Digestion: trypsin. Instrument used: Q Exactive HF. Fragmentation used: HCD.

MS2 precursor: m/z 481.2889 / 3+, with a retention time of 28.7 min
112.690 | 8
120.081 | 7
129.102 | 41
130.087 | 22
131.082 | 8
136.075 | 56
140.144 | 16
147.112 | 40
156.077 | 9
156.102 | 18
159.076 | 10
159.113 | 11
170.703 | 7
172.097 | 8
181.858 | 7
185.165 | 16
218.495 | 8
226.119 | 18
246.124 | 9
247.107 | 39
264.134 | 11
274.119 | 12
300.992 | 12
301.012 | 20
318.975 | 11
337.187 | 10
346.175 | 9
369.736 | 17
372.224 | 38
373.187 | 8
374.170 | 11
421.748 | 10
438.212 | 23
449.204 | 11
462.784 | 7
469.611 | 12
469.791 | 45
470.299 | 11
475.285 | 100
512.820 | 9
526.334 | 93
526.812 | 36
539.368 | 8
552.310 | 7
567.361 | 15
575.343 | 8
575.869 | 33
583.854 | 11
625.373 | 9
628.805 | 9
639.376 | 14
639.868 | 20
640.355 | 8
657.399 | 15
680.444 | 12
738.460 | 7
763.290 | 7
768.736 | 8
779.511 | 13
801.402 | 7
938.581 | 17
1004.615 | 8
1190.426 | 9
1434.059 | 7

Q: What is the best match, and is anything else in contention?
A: QYVIK[+72.0211]RPLPQK
Confidence: very likely, 90%

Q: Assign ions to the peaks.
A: y1 at 147.112; y3 at 372.224; y6 at 738.460; y6++ at 369.736; y7 at 938.581; y7++ at 469.791; y8++ at 526.334; y9++ at 575.869; y10++ at 657.399; y1-H2O at 129.102; y1-NH3 at 130.087; y9-NH3++ at 567.361; b2-H2O at 274.119; b3-H2O at 373.187; b3-NH3 at 374.170; b6-H2O++ at 421.748; b8-H2O++ at 526.812; b9-H2O++ at 575.343; b10-H2O++ at 639.376; b10-NH3++ at 639.868; a2 at 264.134; prec-H2O+++ at 475.285; internal PQ at 226.119; imm Y at 136.075

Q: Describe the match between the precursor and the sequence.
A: m/z (calc) = 481.2890; error = -0.3 ppm.

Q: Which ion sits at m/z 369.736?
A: You are looking at y6++ at m/z 369.736, which corresponds to the last 6 residues (RPLPQK), charge 2+.

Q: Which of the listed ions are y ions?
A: y1, y3, y6, y7, y8, y9 and y10.